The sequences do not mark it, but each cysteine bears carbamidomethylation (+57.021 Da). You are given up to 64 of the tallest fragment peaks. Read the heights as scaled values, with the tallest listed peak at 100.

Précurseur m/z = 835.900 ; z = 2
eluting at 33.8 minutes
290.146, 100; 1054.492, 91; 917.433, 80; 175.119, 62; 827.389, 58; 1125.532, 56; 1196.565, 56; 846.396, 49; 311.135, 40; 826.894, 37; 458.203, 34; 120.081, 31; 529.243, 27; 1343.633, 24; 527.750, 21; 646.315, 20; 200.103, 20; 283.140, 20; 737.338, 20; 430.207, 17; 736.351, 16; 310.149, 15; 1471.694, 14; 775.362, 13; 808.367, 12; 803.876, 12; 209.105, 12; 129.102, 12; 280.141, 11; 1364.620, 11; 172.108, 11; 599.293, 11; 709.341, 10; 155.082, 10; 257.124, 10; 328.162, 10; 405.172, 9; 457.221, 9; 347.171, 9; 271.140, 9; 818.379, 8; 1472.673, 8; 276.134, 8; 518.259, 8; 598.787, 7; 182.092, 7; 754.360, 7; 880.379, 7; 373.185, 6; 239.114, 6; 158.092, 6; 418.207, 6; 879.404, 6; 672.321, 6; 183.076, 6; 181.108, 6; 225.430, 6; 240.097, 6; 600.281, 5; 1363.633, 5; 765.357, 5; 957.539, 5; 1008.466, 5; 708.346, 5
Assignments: 120.081: imm. F; 158.092: y1-NH3; 172.108: a2; 175.119: y1; 181.108: int(AH-CO); 182.092: b2-H2O; 183.076: b2-NH3; 200.103: b2; 209.105: int(AH); 239.114: b3-H2O; 240.097: b3-NH3; 257.124: b3; 276.134: int(GAF); 280.141: int(AAH); 290.146: y2; 310.149: b4-H2O; 311.135: b4-NH3; 328.162: b4; 347.171: int(AGAF); 405.172: y3; 457.221: b5-H2O; 458.203: b5-NH3; 518.259: y4; 527.750: y9 2+; 529.243: b6-NH3; 598.787: y11 2+; 599.293: b7-H2O; 600.281: b7-NH3; 646.315: y5; 672.321: y12 2+; 736.351: y14 2+; 737.338: b8-NH3; 754.360: b8; 775.362: y6; 808.367: b9-NH3; 826.894: p-H2O 2+; 827.389: p-NH3 2+; 846.396: y7; 879.404: b10-NH3; 917.433: y8; 1054.492: y9; 1125.532: y10; 1196.565: y11; 1343.633: y12; 1363.633: b14-H2O; 1364.620: b14-NH3; 1471.694: y14
ID: QAGAFAAHAAEQLDDR (very strong)
Theoretical neutral mass: 1669.7808 Da
Intensity explained: 88%
From protein: Large ribosomal subunit assembly factor BipA (typA, A0ABY6IB10)
Position in protein: 30-45
Order not shown by the fragments: Q1-A2

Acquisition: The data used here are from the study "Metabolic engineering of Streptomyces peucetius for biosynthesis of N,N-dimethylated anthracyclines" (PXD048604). Organism of origin: Streptomyces peucetius subsp. caesius. Peptides were produced with trypsin as the protease. Precursors were fragmented using HCD; instrument: Q Exactive HF.